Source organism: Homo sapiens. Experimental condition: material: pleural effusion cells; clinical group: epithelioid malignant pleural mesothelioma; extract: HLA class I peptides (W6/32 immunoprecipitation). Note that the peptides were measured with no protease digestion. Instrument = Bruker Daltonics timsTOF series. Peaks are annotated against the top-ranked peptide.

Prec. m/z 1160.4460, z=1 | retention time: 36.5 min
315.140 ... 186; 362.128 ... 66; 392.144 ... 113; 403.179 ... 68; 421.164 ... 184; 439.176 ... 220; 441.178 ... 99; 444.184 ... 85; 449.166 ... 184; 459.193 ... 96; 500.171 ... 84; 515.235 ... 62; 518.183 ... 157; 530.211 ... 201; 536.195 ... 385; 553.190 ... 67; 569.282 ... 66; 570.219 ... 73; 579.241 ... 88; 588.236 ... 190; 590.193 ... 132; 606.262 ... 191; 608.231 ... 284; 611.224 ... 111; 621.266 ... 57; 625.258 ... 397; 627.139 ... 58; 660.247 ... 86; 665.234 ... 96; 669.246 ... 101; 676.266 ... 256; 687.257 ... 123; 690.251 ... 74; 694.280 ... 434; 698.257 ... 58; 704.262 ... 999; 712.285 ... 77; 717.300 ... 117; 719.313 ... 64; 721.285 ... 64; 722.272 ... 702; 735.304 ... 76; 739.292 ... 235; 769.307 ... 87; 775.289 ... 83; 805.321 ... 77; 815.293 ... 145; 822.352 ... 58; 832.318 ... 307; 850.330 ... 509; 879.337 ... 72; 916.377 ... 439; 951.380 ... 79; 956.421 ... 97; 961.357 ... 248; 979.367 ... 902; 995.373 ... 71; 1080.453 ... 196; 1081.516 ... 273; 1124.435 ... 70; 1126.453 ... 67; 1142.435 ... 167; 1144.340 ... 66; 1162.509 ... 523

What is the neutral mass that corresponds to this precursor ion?
Applying (m/z − 1.00728) × 1 yields 1159.439 Da.

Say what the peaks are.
[(704.262, "b6-H2O"), (979.367, "b8"), (722.272, "b6"), (850.330, "b7"), (916.377, "y7"), (694.280, "y5-H2O"), (625.258, "y4"), (536.195, "b5"), (832.318, "b7-H2O"), (608.231, "y4-NH3"), (961.357, "b8-H2O"), (439.176, "y3"), (315.140, "WQ internal"), (449.166, "b4"), (421.164, "y3-H2O"), (1142.435, "precursor-H2O"), (518.183, "b5-H2O"), (392.144, "b3"), (459.193, "GSWQ internal"), (769.307, "y6"), (444.184, "WQE internal"), (951.380, "a8"), (712.285, "y5")]

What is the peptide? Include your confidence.
1) DEFGSWQEY (confidence 99%)